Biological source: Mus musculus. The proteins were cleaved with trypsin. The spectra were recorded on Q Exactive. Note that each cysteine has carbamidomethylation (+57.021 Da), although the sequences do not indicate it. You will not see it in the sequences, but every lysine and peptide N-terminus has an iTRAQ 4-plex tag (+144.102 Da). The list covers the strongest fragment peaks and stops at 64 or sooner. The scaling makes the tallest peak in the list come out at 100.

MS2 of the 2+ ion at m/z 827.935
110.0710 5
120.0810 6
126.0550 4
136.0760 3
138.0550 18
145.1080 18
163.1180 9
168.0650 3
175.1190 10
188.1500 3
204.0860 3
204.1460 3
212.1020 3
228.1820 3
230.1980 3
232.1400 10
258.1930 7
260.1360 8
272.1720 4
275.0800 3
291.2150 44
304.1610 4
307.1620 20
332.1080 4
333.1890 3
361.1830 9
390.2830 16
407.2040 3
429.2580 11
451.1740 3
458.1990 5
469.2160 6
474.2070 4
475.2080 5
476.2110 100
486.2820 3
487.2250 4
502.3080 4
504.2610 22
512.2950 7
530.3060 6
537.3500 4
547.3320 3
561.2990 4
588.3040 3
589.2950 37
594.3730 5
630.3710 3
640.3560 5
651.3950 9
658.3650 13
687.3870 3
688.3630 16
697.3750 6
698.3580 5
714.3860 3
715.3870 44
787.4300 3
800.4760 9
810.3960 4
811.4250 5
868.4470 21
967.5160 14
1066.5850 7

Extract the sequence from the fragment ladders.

The precursor ion at m/z 827.935 carries charge 2+, so its neutral mass is 1653.855 Da.

y series, read from the C-terminus, starting from water plus a proton (19.018):
y1 291.2150: +272.1972 = K(+144.10)
y2 390.2830: +99.0680 = V
y3 537.3500: +147.0670 = F
y4 594.3730: +57.0230 = G
y5 651.3950: +57.0220 = G
y6 811.4250: +160.0300 = C(+57.02)
y7 868.4470: +57.0220 = G
y8 967.5160: +99.0690 = V
y9 1066.5850: +99.0690 = V
From the final y ion to the full peptide (MH+): 588.28 = a stretch that the mass alone does not identify

b series from the N-terminal end, starting value H+ (1.007):
b1 232.1400: +231.1327 = S with the terminal +144.10
b2 361.1830: +129.0430 = E
b3 476.2110: +115.0280 = D
b4 589.2950: +113.0840 = L/I
b5 688.3630: +99.0680 = V
b6 787.4300: +99.0670 = V

The matching sequence is SEDIVVGCGGFVK, which has a calculated mass of 1653.864 Da. The ladders do not distinguish L from I.

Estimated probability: 0.99
Peak identities: y1 (291.2150), y2 (390.2830), y3 (537.3500), y4 (594.3730), y5 (651.3950), y6 (811.4250), y7 (868.4470), y8 (967.5160), y9 (1066.5850), b1 (232.1400), b2 (361.1830), b3 (476.2110), b4 (589.2950), b5 (688.3630), b6 (787.4300), b3-H2O (458.1990), a1 (204.1460), a2 (333.1890), a4 (561.2990), int(GCG) (275.0800), imm. F (120.0810), cleaved tag (145.1080)